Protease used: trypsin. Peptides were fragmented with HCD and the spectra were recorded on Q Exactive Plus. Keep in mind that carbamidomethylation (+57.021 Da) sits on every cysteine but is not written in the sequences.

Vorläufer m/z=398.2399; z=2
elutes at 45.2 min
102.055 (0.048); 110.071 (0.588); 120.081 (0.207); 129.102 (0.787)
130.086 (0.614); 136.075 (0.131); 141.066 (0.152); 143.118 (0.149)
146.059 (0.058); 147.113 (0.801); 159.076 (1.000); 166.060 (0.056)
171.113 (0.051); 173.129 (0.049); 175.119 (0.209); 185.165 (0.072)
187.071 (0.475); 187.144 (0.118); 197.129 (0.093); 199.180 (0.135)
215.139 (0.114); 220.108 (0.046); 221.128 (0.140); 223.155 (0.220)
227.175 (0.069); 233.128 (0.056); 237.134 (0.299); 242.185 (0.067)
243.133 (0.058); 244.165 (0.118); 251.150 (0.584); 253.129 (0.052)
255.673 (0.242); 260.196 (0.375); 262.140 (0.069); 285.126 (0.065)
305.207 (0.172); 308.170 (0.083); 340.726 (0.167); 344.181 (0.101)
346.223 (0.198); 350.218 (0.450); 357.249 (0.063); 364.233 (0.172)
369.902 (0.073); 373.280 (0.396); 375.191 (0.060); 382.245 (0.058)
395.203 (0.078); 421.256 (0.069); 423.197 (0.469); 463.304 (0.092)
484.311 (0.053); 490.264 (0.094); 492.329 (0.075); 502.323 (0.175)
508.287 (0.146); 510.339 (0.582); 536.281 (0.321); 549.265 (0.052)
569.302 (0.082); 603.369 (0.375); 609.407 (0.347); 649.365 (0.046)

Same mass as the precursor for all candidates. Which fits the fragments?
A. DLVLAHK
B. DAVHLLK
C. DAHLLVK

Candidate B: DAVHLLK. How many b and y ions does each candidate match? 3 for A, 12 for B and 6 for C.

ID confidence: firm, 99%
Fragment matches:
| m/z | ion |
|---|---|
| 159.076 | a2 |
| 147.113 | y1 |
| 129.102 | y1-H2O |
| 130.086 | y1-NH3 |
| 110.071 | immonium H |
| 251.150 | int HL |
| 510.339 | y4 |
| 187.071 | b2 |
| 423.197 | b4 |
| 350.218 | int VHL |
| 373.280 | y3 |
| 260.196 | y2 |
| 609.407 | y5 |
| 536.281 | b5 |
| 237.134 | int VH |
| 255.673 | y4(2+) |
| 223.155 | int HL-CO |
| 305.207 | y5(2+) |
| 364.233 | int HLL |
| 340.726 | y6(2+) |
| 143.118 | int AV-CO |
| 508.287 | a5 |
| 199.180 | int LL-CO |
| 463.304 | int VHLL |
| 308.170 | int AVH |
| 395.203 | a4 |
| 492.329 | y4-H2O |
| 421.256 | int AVHL |
| 227.175 | int LL |
| 242.185 | y2-H2O |
| 171.113 | int AV |
| 649.365 | b6 |